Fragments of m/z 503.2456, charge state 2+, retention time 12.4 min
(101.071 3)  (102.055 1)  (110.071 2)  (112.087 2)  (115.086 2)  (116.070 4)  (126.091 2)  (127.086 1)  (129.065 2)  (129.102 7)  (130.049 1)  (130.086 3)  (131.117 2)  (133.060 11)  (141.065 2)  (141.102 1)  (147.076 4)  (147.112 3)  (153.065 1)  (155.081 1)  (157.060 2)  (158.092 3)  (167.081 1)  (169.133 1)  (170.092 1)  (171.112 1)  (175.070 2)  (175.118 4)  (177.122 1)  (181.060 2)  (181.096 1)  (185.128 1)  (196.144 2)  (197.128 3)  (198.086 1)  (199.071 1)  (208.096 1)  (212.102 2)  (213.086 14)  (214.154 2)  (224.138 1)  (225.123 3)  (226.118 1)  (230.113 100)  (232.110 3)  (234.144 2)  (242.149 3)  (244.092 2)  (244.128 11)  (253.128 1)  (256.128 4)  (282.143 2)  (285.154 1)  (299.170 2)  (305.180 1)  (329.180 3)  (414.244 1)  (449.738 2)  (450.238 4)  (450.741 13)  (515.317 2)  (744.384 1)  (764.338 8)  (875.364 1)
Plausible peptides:
  IQSENEASK - 0.90
Chemical formula: C40H68N12O18
Intensity explained: 15%
Bond coverage: 5 of 8
Organism: Brugia malayi
Order not fixed by the main ion series: I1-Q2, E4-E6
What each peak is:
(101.071 3)(Q immonium)  (102.055 1)(E immonium)  (110.071 2)(?)  (112.087 2)(?)  (115.086 2)(?)  (116.070 4)(?)  (126.091 2)(?)  (127.086 1)(?)  (129.065 2)(?)  (129.102 7)(y1-H2O)  (130.049 1)(?)  (130.086 3)(y1-NH3)  (131.117 2)(?)  (133.060 11)(?)  (141.065 2)(?)  (141.102 1)(?)  (147.076 4)(?)  (147.112 3)(y1)  (153.065 1)(?)  (155.081 1)(?)  (157.060 2)(?)  (158.092 3)(?)  (167.081 1)(?)  (169.133 1)(?)  (170.092 1)(?)  (171.112 1)(?)  (175.070 2)(?)  (175.118 4)(?)  (177.122 1)(?)  (181.060 2)(?)  (181.096 1)(?)  (185.128 1)(?)  (196.144 2)(?)  (197.128 3)(?)  (198.086 1)(?)  (199.071 1)(?)  (208.096 1)(?)  (212.102 2)(?)  (213.086 14)(?)  (214.154 2)(a2)  (224.138 1)(b2-H2O)  (225.123 3)(b2-NH3)  (226.118 1)(?)  (230.113 100)(?)  (232.110 3)(?)  (234.144 2)(y2)  (242.149 3)(b2)  (244.092 2)(?)  (244.128 11)(?)  (253.128 1)(?)  (256.128 4)(?)  (282.143 2)(?)  (285.154 1)(?)  (299.170 2)(?)  (305.180 1)(y3)  (329.180 3)(b3)  (414.244 1)(?)  (449.738 2)(?)  (450.238 4)(?)  (450.741 13)(?)  (515.317 2)(?)  (744.384 1)(?)  (764.338 8)(y7)  (875.364 1)(y8-NH3)

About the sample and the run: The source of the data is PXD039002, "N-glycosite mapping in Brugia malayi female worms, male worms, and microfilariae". Sampled organism(s): Brugia malayi. Sample conditions: material: microfilariae; time: microfilariae; treatment: PNGase F deglycosylation in 18O water; extract: total tryptic peptides (no enrichment). For digestion, trypsin was used. Spectra from Q Exactive, fragmentation method HCD.